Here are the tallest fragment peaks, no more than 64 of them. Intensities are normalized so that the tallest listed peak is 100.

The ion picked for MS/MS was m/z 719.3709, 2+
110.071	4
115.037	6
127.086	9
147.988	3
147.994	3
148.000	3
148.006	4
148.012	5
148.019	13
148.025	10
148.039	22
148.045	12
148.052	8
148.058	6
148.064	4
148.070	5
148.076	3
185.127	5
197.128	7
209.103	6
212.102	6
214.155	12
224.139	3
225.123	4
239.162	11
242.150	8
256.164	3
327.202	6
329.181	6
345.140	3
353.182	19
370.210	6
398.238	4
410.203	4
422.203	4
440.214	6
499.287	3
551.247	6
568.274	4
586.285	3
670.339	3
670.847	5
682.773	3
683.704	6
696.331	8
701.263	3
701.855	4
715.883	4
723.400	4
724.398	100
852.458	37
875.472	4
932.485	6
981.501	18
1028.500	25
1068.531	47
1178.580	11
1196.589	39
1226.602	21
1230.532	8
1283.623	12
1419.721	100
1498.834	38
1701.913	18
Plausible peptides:
#1 QLQSEQPQTAAAR[Label:13C(6)15N(4)] (confidence 0.99)
Chemical formula: C52[13C]6H98N16[15N]4O22 | Theoretical neutral mass: 1436.7247 Da | Error: +1.8 ppm | Taxon: Homo sapiens | Order taken from the database: Q1-L2, P7-Q8
Ions assigned:
y(1)	185.127
y(2)	256.164
y(3)	327.202
y(4)	398.238
y(5)	499.287
y(7)	724.398
y(8)	852.458
y(9)	981.501
y(10)	1068.531
y(11)	1196.589
b(2)	242.150
b(3)	370.210
b(5)	586.285
y(11)-H2O	1178.580
b(2)-H2O	224.139
b(2)-NH3	225.123
b(3)-NH3	353.182
b(4)-NH3	440.214
b(5)-H2O	568.274
b(6)-H2O	696.331
a(2)	214.155
int(LQS)	329.181
int(QSE)	345.140

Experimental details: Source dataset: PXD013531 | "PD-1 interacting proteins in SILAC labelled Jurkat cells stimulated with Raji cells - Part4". Source species: Homo sapiens. Cleavage enzyme: trypsin. Instrument used: Orbitrap Fusion Lumos. The peak lists were processed by MaxQuant, which moves fragments of known charge to their 1+ m/z.